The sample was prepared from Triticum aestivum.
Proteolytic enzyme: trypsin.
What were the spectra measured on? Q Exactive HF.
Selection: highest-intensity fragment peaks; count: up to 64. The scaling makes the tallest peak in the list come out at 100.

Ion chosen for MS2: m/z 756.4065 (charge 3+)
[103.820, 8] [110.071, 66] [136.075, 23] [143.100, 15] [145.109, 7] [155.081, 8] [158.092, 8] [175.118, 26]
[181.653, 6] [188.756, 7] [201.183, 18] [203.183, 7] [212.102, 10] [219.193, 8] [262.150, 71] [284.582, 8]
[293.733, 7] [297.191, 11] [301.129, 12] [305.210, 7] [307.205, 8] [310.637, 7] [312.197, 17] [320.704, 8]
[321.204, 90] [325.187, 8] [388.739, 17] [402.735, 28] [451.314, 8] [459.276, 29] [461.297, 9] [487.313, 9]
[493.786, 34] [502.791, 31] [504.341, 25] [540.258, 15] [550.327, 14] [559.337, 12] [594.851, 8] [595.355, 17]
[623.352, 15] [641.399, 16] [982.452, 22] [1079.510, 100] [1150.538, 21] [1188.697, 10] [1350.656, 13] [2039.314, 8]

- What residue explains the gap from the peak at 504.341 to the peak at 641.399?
  The interval measures 137.058 and matches histidine (H), residue mass 137.059.

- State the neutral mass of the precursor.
  The m/z less the proton mass (1.00728), all multiplied by 3, is 2266.198 Da.

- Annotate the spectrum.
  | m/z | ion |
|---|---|
| 175.118 | y(1) |
| 262.150 | y(2) |
| 982.452 | y(10) |
| 1079.510 | y(11) |
| 540.258 | y(11)^2 |
| 1150.538 | y(12) |
| 1350.656 | y(14) |
| 504.341 | b(2) |
| 641.399 | b(3) |
| 321.204 | b(3)^2 |
| 402.735 | b(4)^2 |
| 459.276 | b(5)^2 |
| 502.791 | b(6)^2 |
| 559.337 | b(7)^2 |
| 1188.697 | b(8) |
| 594.851 | b(8)^2 |
| 158.092 | y(1)-NH3 |
| 487.313 | b(2)-NH3 |
| 312.197 | b(3)-H2O^2 |
| 493.786 | b(6)-H2O^2 |
| 550.327 | b(7)-H2O^2 |
| 155.081 | int PG |
| 212.102 | int PGG |
| 301.129 | int HY |
| 325.187 | int PGGL |
| 110.071 | immonium H |
| 136.075 | immonium Y |
| 305.210 | whole tag |

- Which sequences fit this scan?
  AK[+304.2054]HYLSLAPGGLGAYSDSR
Posterior probability: 99%

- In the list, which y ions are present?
  y1, y2, y10, y11, y12 and y14.

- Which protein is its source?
  Alanine aminotransferase 2 (CAMPLR22A2D_LOCUS2587, A0A7H4LH89), residues 90 to 108; number of other genes with the same peptide: 3.

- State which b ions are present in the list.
  b2, b3, b4, b5, b6, b7 and b8.

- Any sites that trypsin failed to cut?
  The sequence shows 1: after K2.